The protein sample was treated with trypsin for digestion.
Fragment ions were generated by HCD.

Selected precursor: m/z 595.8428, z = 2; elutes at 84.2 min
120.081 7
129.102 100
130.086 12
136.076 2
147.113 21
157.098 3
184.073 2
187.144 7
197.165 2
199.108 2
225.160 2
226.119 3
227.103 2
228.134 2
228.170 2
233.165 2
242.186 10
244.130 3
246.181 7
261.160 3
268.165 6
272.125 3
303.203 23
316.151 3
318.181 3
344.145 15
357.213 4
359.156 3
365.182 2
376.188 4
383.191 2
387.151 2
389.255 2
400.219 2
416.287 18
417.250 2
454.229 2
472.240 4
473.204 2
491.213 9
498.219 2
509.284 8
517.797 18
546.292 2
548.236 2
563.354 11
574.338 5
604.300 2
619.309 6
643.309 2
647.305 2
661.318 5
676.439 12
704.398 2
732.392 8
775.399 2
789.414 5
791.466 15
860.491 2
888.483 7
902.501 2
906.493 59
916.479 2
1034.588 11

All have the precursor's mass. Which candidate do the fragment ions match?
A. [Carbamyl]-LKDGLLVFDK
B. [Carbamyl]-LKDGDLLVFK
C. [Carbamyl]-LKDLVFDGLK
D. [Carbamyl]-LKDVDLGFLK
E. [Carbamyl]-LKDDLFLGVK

Choice E ([Carbamyl]-LKDDLFLGVK). Series b and y, matched ions: 7 for A, 7 for B, 7 for C, 7 for D and 14 for E.

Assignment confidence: 99%
Identified fragments:
y(1): 147.11
y(2): 246.18
y(3): 303.20
y(4): 416.29
y(5): 563.35
y(6): 676.44
y(7): 791.47
y(8): 906.49
y(9): 1034.59
y(9)(2+): 517.80
b(1): 157.10
b(3): 400.22
b(6): 775.40
b(7): 888.48
y(1)-NH3: 130.09
y(2)-H2O: 228.17
y(9)-NH3(2+): 509.28
b(2)-NH3: 268.17
b(3)-NH3: 383.19
b(4)-NH3: 498.22
a(1): 129.10
a(7): 860.49
int. LF-CO: 233.17
int. KD: 244.13
int. LF: 261.16
int. FLG: 318.18
int. DDL: 344.15
int. KDD: 359.16
int. DLF: 376.19
int. FLGV: 417.25
int. KDDL: 472.24
int. DDLF: 491.21
imm(F): 120.08